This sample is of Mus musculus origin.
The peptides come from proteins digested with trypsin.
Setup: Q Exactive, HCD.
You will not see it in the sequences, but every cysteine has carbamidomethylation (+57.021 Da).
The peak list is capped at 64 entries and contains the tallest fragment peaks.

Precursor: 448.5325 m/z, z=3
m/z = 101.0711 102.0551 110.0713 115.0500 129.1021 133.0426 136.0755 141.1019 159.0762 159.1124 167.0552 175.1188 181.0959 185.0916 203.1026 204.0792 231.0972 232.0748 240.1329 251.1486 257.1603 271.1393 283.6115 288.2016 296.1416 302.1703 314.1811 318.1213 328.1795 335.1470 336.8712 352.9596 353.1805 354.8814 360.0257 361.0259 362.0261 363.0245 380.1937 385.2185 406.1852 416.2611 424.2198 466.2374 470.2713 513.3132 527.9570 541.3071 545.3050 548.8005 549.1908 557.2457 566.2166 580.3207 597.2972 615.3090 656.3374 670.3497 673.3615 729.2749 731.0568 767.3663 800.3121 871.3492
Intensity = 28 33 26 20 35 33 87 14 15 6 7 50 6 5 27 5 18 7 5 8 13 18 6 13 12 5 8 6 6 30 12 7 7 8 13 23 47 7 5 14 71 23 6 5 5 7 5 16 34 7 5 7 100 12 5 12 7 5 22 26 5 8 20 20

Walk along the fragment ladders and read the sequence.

At charge 3+, a precursor m/z of 448.5325 gives a neutral mass of 1342.576 Da.

y series | from C-terminus | start H2O + H+ (19.018):
y1 175.1188: +156.1010 = R
y2 335.1470: +160.0282 = C(+57.02)
y3 406.1852: +71.0382 = A
y4 566.2166: +160.0314 = C(+57.02)
y5 729.2749: +163.0583 = Y
y6 800.3121: +71.0372 = A
y7 871.3492: +71.0371 = A
MH+ - last y ion: 472.23 = an unresolved gap

In the b series, reading runs from the N-terminus and begins at a proton (1.007):
b2 231.0972: +230.0899 = a gap that may be E + T, or M + V (this step gives no order)
b? 615.3090: +384.2118 = an unresolved gap

Between the cleavages of b 231.0972 and y 871.3492, by the precursor mass: 242.14 = a gap that may be E + L/I, or K + N (this step gives no order)

These steps get as far as [gap 230.0899][gap 242.14]AAYCACR, leaving the gaps open.

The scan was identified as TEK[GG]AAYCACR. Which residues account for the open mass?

Gap 230.0899 -> TE (230.090)
Gap 242.14 -> K[GG] (242.138)
The whole peptide comes to 1342.576 Da, against 1342.576 measured.

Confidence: 0.99
Fragment annotation: y4 = 566.2166; Y immonium = 136.0755; y3 = 406.1852; y1 = 175.1188; C(cam) immonium = 133.0426; E immonium = 102.0551; y2 = 335.1470; a2 = 203.1026; y5 = 729.2749; y7 = 871.3492; y6 = 800.3121; b2 = 231.0972; int(K[GG]AA) = 385.2185; b5 = 615.3090; int(K[GG]A) = 314.1811; int(CA) = 232.0748; y8(2+) = 557.2457; y2-17 = 318.1213; y4(2+) = 283.6115; b5-18 = 597.2972; y4-17 = 549.1908; int(CA-28) = 204.0792